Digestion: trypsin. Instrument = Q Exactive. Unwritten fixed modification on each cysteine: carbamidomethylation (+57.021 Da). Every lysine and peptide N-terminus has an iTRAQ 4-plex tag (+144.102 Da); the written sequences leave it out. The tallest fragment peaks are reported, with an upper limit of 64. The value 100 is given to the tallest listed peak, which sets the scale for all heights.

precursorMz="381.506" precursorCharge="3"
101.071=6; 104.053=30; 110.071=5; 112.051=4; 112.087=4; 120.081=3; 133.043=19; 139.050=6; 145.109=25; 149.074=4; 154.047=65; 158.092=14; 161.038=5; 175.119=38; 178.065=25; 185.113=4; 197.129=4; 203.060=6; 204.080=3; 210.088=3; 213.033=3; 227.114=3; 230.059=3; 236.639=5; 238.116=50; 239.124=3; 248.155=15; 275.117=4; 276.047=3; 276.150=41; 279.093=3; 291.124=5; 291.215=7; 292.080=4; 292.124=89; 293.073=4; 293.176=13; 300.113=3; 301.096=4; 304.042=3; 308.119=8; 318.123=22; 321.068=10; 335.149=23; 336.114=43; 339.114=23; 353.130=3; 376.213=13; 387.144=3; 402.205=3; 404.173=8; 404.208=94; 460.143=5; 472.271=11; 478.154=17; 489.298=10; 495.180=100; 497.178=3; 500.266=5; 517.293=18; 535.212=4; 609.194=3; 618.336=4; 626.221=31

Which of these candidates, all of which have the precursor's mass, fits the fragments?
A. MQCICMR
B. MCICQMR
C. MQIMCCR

Pick C, MQIMCCR. b and y ions matched: 3 for A, 2 for B and 7 for C.

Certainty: high, 99%
Interpreted peaks:
495.180: y3
404.208: b2
276.150: b1
175.119: y1
626.221: y4
104.053: imm. M
145.109: cleaved tag
335.149: y2
318.123: y2-NH3
133.043: imm. C(cam)
517.293: b3
478.154: y3-NH3
248.155: a1
158.092: y1-NH3
376.213: a2
321.068: int(CC)
489.298: a3
101.071: imm. Q
500.266: b3-NH3
292.080: int(MC)
112.087: imm. R-NH3
293.073: int(CC-CO)
609.194: y4-NH3